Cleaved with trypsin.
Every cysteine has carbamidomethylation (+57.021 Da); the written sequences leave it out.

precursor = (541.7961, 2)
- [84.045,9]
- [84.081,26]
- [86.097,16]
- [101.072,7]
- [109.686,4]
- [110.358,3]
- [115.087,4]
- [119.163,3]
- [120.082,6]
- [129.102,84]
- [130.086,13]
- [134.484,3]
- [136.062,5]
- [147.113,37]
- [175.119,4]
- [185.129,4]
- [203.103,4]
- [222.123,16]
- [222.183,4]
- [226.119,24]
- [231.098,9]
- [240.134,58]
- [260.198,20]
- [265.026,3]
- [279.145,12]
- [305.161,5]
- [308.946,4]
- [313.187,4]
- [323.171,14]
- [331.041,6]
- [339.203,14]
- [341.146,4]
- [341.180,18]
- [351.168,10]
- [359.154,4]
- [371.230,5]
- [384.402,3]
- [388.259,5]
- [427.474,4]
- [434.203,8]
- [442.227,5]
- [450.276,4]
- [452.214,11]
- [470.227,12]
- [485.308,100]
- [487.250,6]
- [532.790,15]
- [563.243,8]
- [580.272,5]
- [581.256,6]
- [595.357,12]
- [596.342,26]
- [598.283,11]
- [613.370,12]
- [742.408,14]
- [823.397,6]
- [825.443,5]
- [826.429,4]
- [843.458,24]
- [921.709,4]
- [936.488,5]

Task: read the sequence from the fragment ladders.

Precursor m/z = 541.7961, charge = 2+, neutral mass = 1081.578 Da.

Start at 19.018 (water plus a proton) and follow the y series from the C-terminus:
y1 147.113: +128.095 = K
y2 260.198: +113.085 = L/I
y3 388.259: +128.061 = Q
y4 485.308: +97.049 = P
y5 613.370: +128.062 = Q
y6 742.408: +129.038 = E
y7 843.458: +101.050 = T
From: last y ion; to: whole peptide (MH+); difference: 239.13 = a gap of unknown composition

b series (read from the N-terminus; start 1.007, a proton):
b ion 240.134: +239.127 = a gap of unknown composition
b ion 341.180: +101.046 = T
b ion 470.227: +129.047 = E
b ion 598.283: +128.056 = Q
b ion 823.397: +225.114 = maybe P + Q; order not shown
b ion 936.488: +113.091 = L/I
Step from the last b ion to MH+ less water: 128.09 = K

Combined: <gap 239.127>TEQPQLK. These steps give only the mass of each gap. Leu and Ile weigh the same, so both are written L.

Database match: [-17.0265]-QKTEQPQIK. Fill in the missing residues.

239.127 Da is [-17.0265]-QK, whose residues add up to 239.127.
The peptide's calculated mass is 1081.577 Da.

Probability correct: 0.99
Fragment matches:
y1 +K 147.113
y2 +I 260.198
y3 +Q 388.259
y4 +P 485.308
y5 +Q 613.370
y6 +E 742.408
y7 +T 843.458
b2 +[-17.0265]-QK 240.134
b3 +T 341.180
b4 +E 470.227
b5 +Q 598.283
b7 +PQ 823.397
b8 +I 936.488
y1-H2O 129.102
y1-NH3 130.086
y3-NH3 371.230
y5-NH3 596.342
y7-H2O 825.443
y7-NH3 826.429
b2-H2O 222.123
b3-H2O 323.171
b4-H2O 452.214
b5-H2O 580.272
b5-NH3 581.256
a1 84.045
a3 313.187
a4 442.227
p-H2O++ 532.790
int TE-CO 203.103
int QP 226.119
int TE 231.098
int PQI 339.203
int TEQ-H2O 341.146
int TEQ 359.154
int KTEQ 487.250
K-NH3 immonium 84.081
L/I immonium 86.097
Q immonium 101.072